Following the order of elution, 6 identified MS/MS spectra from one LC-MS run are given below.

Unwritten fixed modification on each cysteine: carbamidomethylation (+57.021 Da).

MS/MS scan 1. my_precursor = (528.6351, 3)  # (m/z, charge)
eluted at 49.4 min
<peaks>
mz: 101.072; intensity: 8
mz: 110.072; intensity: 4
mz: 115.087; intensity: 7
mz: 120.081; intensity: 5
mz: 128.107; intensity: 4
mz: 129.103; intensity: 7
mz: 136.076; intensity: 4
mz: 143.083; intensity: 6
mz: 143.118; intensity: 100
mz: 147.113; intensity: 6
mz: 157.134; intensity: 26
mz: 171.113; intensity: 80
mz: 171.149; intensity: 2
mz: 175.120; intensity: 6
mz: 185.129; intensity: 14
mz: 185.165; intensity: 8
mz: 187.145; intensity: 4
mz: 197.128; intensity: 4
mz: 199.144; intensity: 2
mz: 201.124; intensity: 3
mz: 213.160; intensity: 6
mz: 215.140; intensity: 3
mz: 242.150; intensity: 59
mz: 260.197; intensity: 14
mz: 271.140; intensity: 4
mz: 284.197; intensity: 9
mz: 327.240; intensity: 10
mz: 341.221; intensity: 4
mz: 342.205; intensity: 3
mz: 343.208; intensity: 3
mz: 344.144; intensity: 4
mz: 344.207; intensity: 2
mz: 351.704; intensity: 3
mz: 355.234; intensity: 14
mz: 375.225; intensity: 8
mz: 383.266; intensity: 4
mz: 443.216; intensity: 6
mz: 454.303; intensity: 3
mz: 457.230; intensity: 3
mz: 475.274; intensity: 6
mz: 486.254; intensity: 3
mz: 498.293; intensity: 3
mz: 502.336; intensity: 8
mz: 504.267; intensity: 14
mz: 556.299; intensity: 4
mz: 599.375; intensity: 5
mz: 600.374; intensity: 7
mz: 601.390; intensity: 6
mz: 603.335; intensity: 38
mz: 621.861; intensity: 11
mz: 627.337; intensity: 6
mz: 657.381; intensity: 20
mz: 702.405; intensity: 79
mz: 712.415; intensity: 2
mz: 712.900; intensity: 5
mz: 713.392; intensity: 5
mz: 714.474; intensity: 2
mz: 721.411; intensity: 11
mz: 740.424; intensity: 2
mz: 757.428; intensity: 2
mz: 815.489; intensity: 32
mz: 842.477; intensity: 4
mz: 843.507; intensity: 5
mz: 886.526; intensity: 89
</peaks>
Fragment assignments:
101.07,Imm-Q
115.09,a2
143.08,b2
175.12,y1
271.14,b3
502.34,y4
621.86,y11++
657.38,y12++
712.42,y13-H2O++
712.90,y13-NH3++
721.41,y13++
Best hit: AAQAGDREALVTLLR
Posterior probability: 90%
Other contenders: nothing close

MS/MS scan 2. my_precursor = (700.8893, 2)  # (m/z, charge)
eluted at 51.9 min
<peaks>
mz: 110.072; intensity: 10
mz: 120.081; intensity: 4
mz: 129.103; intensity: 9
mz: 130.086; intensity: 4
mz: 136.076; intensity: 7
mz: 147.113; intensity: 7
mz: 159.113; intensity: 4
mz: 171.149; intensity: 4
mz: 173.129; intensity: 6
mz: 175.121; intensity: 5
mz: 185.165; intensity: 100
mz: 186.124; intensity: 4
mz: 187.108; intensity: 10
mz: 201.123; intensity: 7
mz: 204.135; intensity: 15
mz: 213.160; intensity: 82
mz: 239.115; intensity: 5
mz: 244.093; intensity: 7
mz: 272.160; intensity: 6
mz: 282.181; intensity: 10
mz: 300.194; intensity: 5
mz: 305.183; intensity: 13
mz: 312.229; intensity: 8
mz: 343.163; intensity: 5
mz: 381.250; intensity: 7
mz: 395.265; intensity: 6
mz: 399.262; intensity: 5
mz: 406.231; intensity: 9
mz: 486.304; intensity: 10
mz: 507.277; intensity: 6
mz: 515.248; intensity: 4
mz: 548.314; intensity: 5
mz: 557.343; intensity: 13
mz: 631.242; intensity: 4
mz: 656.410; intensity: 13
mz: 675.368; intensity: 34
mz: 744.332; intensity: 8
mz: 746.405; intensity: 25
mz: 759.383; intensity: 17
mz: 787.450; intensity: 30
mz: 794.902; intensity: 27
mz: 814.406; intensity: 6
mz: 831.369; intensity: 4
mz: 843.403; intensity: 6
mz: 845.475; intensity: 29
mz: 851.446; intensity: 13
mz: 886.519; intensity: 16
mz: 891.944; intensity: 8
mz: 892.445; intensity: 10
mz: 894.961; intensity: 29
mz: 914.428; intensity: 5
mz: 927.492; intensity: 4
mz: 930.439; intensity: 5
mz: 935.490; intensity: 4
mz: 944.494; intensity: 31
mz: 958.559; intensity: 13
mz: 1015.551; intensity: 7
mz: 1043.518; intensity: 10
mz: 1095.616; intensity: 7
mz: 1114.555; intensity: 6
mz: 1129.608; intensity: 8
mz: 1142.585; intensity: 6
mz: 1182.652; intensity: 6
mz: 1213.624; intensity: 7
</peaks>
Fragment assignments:
175.12,y1
272.16,b3
486.30,y4
515.25,b5
557.34,y5
656.41,y6
787.45,y7
886.52,y8
1015.55,y9
1129.61,y10
Best hit: TGINEVMVAPLTR
Posterior probability: 90%
Other contenders: nothing close

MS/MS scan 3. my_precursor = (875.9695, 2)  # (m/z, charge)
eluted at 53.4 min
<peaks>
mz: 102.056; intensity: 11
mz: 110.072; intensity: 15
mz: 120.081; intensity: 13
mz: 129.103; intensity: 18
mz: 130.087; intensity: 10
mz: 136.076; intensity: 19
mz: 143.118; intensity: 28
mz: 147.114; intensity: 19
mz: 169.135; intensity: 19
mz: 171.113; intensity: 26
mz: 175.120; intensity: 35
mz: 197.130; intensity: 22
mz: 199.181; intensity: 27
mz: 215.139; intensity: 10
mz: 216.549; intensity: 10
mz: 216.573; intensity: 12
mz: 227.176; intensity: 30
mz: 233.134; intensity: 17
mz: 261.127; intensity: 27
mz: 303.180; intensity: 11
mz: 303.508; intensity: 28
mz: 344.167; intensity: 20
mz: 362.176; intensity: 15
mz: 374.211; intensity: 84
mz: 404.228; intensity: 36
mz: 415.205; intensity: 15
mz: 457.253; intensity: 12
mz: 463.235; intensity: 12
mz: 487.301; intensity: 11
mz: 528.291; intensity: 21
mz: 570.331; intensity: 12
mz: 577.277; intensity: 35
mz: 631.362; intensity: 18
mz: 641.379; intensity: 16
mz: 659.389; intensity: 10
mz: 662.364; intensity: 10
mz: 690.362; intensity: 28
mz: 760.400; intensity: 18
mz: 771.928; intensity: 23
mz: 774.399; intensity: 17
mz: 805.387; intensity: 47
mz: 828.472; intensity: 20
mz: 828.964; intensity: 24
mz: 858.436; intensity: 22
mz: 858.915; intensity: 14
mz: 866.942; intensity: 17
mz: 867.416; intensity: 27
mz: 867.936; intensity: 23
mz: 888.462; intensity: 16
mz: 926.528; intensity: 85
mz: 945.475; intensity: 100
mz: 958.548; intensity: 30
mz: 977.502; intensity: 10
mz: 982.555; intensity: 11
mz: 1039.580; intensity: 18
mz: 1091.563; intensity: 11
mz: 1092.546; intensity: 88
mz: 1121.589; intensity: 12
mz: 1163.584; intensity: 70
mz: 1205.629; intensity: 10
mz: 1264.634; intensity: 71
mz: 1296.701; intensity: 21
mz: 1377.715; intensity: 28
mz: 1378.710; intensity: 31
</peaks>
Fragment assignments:
102.06,Imm-E
120.08,Imm-F
175.12,y1
197.13,internal LT-H2O
199.18,a2
215.14,internal LT
227.18,b2
233.13,internal IM[+15.9949]-CO
261.13,internal IM[+15.9949]
303.18,y2
344.17,internal M[+15.9949]LT-H2O
362.18,internal M[+15.9949]LT
374.21,b3
404.23,y3
487.30,b4
570.33,b5-H2O
631.36,y5
641.38,b6-H2O
659.39,b6
760.40,y6
888.46,y7
945.48,y8
1092.55,y9
1163.58,y10
1264.63,y11
1377.72,y12
1378.71,y12 13C
Best hit: IIM[+15.9949]LTAFGQENITQR
Posterior probability: 99%
Other contenders: nothing close

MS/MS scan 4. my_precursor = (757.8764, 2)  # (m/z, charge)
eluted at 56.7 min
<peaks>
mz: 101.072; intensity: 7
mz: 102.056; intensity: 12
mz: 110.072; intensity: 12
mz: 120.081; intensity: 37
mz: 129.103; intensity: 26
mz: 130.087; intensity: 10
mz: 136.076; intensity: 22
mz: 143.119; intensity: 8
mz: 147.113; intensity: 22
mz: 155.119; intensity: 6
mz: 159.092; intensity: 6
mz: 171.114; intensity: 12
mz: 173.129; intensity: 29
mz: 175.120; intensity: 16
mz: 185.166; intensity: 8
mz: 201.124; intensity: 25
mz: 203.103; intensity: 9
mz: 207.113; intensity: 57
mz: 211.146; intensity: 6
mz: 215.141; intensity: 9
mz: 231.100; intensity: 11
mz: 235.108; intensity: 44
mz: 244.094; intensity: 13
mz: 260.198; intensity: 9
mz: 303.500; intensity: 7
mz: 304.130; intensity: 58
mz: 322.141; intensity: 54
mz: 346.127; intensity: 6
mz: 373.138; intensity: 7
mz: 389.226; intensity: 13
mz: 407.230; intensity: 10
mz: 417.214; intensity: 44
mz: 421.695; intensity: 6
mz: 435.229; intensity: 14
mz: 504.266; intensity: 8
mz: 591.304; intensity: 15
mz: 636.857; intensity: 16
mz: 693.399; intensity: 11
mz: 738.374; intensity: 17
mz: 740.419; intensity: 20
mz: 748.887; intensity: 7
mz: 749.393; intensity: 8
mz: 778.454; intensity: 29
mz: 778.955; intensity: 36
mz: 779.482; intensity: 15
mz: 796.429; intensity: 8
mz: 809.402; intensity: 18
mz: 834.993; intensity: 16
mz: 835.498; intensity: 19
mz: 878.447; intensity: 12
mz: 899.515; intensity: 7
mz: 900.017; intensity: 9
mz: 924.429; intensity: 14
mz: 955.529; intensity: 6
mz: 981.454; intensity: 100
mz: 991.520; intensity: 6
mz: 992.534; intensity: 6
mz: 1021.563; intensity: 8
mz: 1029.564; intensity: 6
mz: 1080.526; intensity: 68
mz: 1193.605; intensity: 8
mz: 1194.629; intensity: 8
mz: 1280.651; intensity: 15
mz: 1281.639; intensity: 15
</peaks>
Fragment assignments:
102.06,Imm-E
120.08,Imm-F
129.10,y1-H2O
130.09,y1-NH3
147.11,y1
173.13,internal SI-CO
201.12,internal SI
207.11,a2
235.11,b2
244.09,internal GDA
260.20,y2
304.13,b3-H2O
322.14,b3
407.23,a4
417.21,b4-H2O
435.23,b4
504.27,y4
591.30,b6
738.37,y6
809.40,y7
981.45,y9
1080.53,y10
1193.61,y11
1280.65,y12
Best hit: SFSIVGDAFSDEIK
Posterior probability: 99%
Other contenders: nothing close

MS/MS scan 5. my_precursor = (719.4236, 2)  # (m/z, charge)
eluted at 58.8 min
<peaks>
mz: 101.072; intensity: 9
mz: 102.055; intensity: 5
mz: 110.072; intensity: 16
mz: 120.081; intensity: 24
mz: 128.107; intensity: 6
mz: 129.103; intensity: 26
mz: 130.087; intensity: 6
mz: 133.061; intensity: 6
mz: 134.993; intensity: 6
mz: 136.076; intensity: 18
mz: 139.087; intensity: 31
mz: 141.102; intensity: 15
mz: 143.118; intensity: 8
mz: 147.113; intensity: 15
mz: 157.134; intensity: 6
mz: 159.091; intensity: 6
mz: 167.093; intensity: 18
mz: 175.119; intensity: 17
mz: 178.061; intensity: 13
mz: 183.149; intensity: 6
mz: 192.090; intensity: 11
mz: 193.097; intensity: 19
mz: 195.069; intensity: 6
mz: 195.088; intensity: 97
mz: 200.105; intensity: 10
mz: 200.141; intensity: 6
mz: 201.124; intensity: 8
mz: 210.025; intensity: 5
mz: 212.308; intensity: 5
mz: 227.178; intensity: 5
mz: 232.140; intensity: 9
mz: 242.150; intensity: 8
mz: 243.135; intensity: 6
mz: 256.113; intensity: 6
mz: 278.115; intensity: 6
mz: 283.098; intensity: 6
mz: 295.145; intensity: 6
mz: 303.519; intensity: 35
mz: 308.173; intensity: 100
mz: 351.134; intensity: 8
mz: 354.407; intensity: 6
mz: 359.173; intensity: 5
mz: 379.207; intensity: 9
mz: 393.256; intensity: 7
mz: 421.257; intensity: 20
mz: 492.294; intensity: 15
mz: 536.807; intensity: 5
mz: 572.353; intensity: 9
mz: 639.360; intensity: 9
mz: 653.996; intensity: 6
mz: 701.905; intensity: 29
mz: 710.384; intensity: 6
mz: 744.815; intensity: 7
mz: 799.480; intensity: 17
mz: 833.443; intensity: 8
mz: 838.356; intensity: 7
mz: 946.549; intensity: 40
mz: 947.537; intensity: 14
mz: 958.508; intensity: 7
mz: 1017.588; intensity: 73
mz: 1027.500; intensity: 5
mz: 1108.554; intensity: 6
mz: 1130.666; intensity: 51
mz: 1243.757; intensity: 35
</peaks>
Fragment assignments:
110.07,Imm-H
120.08,Imm-F
167.09,a2
175.12,y1
195.09,b2
227.18,internal LI
232.14,y2
308.17,b3
421.26,b4
492.29,b5
572.35,y5
639.36,b6
799.48,y7
946.55,y8
1017.59,y9
1130.67,y10
1243.76,y11
Best hit: GHLIAFNILNIGR
Posterior probability: 99%
Other contenders: nothing close

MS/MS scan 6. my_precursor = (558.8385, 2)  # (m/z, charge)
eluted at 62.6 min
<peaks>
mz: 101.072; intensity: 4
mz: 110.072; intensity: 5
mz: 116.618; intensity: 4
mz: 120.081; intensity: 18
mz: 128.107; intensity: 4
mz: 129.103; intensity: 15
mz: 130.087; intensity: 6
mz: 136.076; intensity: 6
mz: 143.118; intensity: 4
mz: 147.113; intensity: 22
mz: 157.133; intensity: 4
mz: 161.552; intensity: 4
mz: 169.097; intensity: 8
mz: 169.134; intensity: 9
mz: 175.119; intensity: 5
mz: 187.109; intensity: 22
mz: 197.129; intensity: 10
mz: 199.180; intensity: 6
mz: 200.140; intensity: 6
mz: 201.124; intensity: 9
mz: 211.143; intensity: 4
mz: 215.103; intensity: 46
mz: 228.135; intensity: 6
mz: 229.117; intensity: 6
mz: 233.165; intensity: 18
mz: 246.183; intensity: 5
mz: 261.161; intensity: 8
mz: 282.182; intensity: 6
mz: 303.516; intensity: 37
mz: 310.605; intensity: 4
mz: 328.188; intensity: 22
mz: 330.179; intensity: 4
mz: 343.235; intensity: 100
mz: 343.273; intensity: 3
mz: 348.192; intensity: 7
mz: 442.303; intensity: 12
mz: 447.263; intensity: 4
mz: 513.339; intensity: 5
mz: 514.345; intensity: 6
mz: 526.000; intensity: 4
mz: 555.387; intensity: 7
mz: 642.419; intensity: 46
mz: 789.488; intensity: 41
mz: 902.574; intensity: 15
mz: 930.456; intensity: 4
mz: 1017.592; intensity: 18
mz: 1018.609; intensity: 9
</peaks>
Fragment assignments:
120.08,Imm-F
129.10,y1-H2O
130.09,y1-NH3
147.11,y1
169.13,internal VP-CO
187.11,a2
197.13,internal VP
201.12,internal SL
215.10,b2
229.12,internal DL
233.17,internal LF-CO
246.18,y2
261.16,internal LF
328.19,b3
330.18,internal LFS-H2O
343.24,y3
348.19,internal LFS
442.30,y4
447.26,internal FSLV
555.39,y5
642.42,y6
789.49,y7
902.57,y8
1017.59,y9
Best hit: VDLFSLVPVK
Posterior probability: 99%
Other contenders: nothing close

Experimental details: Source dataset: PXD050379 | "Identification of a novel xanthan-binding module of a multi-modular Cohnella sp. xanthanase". Material from Cohnella sp. was analysed. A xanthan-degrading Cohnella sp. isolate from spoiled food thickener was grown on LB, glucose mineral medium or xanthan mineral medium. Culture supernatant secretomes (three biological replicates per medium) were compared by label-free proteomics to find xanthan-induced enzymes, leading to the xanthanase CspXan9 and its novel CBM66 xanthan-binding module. Recorded for this sample: strain: 56 VKM B-36720; genome: JAZDQE000000000; material: culture supernatant (secretome); extract: in-gel tryptic digest. Cleavage enzyme: trypsin. Run on Q Exactive HF, fragmented with HCD.